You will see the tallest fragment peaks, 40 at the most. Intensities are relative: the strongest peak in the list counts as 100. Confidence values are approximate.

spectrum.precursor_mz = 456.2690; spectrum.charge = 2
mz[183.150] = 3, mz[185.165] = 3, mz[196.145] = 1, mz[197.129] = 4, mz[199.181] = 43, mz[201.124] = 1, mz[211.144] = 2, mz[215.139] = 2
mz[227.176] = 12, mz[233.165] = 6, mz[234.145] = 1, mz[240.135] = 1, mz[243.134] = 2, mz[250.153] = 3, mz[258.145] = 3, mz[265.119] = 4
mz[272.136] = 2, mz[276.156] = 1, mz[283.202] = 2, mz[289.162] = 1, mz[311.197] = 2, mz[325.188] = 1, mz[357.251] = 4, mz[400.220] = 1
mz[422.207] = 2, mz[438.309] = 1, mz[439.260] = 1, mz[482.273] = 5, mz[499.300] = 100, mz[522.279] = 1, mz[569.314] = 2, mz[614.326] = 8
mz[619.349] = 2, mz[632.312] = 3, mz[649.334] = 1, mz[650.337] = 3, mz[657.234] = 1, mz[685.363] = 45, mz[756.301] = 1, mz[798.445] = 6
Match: LIADPINR, probability 99%
Formula: C40H70N12O12
Calculated monoisotopic mass: 910.5236 Da
Mass error: -0.2 ppm
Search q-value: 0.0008
Precursor neutral mass: 910.523 Da
Residues the ladder does not order: P5-I6, N7-R8
Fragment annotation: 183.150 [internal-PI-28] | 199.181 [a2] | 211.144 [internal-PI] | 227.176 [b2] | 250.153 [y4^2] | 272.136 [y2-17] | 289.162 [y2] | 325.188 [internal-PIN] | 482.273 [y4-17] | 499.300 [y4] | 614.326 [y5] | 685.363 [y6] | 798.445 [y7]

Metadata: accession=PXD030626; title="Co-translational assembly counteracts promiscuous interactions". Sample species: Saccharomyces cerevisiae. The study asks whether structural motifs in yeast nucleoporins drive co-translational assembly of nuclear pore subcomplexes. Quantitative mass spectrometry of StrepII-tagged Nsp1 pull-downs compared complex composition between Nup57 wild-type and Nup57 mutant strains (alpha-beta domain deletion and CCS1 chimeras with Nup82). Conditions of this sample: material: affinity pull-down eluate. The peptides come from proteins digested with trypsin. MS used: Orbitrap Fusion Lumos. Multiply charged fragments may be listed at their singly charged m/z, since the data were charge-deconvoluted.